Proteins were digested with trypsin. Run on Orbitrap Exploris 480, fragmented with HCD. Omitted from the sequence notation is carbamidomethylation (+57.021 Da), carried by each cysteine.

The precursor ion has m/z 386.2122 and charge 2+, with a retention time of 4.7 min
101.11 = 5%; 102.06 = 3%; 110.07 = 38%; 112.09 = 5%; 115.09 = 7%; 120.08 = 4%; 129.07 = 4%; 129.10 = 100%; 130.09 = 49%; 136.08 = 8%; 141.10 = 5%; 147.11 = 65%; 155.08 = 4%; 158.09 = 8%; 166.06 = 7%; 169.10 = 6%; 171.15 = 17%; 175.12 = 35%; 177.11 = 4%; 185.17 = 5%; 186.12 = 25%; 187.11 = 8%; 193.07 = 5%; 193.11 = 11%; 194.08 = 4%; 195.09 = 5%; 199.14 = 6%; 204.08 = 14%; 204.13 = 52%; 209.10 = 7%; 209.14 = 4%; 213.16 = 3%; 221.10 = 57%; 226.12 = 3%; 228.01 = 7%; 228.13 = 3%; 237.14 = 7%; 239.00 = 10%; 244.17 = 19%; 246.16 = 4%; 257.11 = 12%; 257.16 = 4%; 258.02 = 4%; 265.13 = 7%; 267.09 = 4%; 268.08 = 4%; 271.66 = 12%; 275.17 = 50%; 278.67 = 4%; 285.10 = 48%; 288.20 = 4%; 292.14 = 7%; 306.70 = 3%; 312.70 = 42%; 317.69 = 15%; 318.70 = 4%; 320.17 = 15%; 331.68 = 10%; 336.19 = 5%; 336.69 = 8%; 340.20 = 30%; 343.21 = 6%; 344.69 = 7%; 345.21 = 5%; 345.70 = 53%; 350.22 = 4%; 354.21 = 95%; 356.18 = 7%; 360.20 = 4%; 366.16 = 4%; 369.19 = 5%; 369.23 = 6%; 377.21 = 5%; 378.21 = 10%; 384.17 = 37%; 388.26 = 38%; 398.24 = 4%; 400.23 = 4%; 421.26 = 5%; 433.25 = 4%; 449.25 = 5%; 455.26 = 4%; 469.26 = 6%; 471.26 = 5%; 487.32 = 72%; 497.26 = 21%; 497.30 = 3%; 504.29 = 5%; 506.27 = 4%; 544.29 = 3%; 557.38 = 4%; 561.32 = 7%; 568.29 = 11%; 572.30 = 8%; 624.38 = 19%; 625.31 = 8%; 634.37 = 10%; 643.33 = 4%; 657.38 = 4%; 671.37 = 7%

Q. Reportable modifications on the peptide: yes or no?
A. Yes. Present: oxidation on M1.

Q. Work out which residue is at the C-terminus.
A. K (lysine).

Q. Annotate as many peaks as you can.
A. y1 +K at 147.11, y2 +G at 204.13, y3 +A at 275.17, y4 +I at 388.26, y5 +V at 487.32, y5^2 at 244.17, y6 +H at 624.38, y6^2 at 312.70, b2 +M[Oxidation]H at 285.10, b3 +V at 384.17, b4 +I at 497.26, b5 +A at 568.29, b6 +G at 625.31, y1-18 at 129.10, y1-17 at 130.09, y2-18 at 186.12, y2-17 at 187.11, y3-18 at 257.16, b2-64 at 221.10, b2-18 at 267.09, b3-64 at 320.17, b3-18 at 366.16, b4-64 at 433.25, b5-64 at 504.29, b6-64 at 561.32, a2 at 257.11, a3 at 356.18, a4 at 469.26, p-64^2 at 354.21, p-18^2 at 377.21, internal AG at 129.07, internal VI-28 at 185.17, internal HV-28 at 209.14, internal VI at 213.16, internal HV at 237.14, internal HVI at 350.22, internal HVIA at 421.26, immonium K at 101.11, immonium H at 110.07

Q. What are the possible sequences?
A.
#1 M[Oxidation]HVIAGK [very high]